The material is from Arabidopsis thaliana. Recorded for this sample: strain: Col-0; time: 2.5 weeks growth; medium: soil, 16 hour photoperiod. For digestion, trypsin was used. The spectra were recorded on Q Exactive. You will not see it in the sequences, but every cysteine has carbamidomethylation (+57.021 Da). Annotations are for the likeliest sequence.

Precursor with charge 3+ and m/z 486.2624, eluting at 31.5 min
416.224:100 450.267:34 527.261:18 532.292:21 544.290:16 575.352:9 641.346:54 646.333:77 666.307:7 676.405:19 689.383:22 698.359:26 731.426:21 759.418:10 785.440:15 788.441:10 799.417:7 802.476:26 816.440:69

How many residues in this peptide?
13 residues long.

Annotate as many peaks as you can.
y4: 416.224
b5: 646.333
b7: 816.440
y6: 641.346
y7: 698.359
a6: 731.426
b4: 532.292
y5-17: 527.261
y5: 544.290
b6: 759.418
a7: 788.441
b7-17: 799.417

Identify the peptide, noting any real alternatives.
#1 FRLDNLGPQPGSR (confident, 99%)